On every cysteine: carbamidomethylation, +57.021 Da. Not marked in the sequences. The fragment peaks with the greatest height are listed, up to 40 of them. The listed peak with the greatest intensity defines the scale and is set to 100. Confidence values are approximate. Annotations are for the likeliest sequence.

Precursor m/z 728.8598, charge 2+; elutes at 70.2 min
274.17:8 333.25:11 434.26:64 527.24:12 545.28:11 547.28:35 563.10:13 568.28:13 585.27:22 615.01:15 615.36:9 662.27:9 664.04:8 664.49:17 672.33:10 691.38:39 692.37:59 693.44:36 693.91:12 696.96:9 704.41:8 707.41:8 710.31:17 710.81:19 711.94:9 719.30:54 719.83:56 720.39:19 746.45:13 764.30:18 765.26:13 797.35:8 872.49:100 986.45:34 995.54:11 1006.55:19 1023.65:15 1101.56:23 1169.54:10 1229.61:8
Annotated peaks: {"274.17": "y_2 +VR", "434.26": "y_3 +C", "547.28": "y_4 +L", "872.49": "y_7 +PDL", "986.45": "y_8 +N", "1101.56": "y_9 +D", "1229.61": "y_10 +Q", "615.36": "y_10^2", "672.33": "y_11^2 +N", "585.27": "b_5", "797.35": "b_7 +PD", "1023.65": "b_9 +LL", "568.28": "b_5-NH3", "1006.55": "b_9-NH3", "995.54": "a_9", "719.83": "parent-H2O^2"}
Proposed sequence: LNQDNPDLLCVR
Confidence: secure
Calculated monoisotopic mass: 1455.7140 Da | Mass error: -6.2 ppm | Cleavages seen: 9 of 11 | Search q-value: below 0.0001 | From protein: J domain-containing protein (AB1Y20_014146, A0AB34ICV9) | Protein's organism: Prymnesium parvum | Measured neutral mass: 1455.705 Da | Order taken from the database: P6-D7, V11-R12

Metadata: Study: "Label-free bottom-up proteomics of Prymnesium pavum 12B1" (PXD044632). Organism of origin: Prymnesium parvum. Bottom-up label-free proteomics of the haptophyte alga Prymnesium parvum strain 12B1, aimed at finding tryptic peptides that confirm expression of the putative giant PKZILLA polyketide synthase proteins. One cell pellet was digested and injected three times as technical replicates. Recorded for this sample: strain: 12B1; material: lyophilized cell pellet; extract: tryptic peptides (urea/SDS lysate). Digestion was done with trypsin. Fragmentation by CID; spectra measured on Orbitrap Fusion. Expect fragment mass errors of up to 0.5 m/z.